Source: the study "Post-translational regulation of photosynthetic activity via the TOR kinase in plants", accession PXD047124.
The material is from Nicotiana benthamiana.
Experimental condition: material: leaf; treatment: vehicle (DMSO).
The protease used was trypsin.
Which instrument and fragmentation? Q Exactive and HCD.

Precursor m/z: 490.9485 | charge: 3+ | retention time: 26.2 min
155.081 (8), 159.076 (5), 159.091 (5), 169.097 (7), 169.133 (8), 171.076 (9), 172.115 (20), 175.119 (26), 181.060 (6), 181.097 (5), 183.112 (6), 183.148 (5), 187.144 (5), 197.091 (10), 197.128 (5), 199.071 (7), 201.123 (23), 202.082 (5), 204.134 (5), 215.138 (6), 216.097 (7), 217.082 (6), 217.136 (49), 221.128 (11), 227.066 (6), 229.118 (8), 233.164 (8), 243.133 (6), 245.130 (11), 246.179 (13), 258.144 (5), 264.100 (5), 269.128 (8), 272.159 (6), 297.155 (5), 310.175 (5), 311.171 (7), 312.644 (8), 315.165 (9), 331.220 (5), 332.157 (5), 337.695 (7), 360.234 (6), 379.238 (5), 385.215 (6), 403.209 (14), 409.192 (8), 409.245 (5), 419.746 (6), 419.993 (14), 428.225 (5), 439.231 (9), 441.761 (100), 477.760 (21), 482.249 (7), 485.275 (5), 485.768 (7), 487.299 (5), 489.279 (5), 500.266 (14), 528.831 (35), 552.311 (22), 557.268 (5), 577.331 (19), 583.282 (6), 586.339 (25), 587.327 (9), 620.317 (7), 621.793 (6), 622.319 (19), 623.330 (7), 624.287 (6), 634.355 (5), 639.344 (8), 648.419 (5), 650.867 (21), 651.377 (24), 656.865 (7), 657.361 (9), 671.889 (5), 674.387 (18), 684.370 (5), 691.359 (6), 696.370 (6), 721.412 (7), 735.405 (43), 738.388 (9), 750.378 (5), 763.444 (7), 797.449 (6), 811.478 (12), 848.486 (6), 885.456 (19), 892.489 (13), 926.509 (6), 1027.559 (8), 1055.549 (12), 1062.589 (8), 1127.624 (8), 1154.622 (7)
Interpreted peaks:
y9^2+: 528.831
y10^2+: 586.339
y11^2+: 650.867
y5: 577.331
y6: 674.387
y2: 246.179
y6-NH3: 657.361
b9: 1062.589
y6^2+: 337.695
a2: 272.159
b6: 797.449
p-NH3^3+: 485.275
y3: 409.245
b5: 684.370
Top candidate: (cam)-LEDLRIPPAYVK [highly likely]
PTMs: carbamidomethylation on the N-terminus
Elemental formula: C68H111N17O19
Bonds covered: 8 of 11
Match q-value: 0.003
Order not shown by the fragments: L4-R5, P8-A9, V11-K12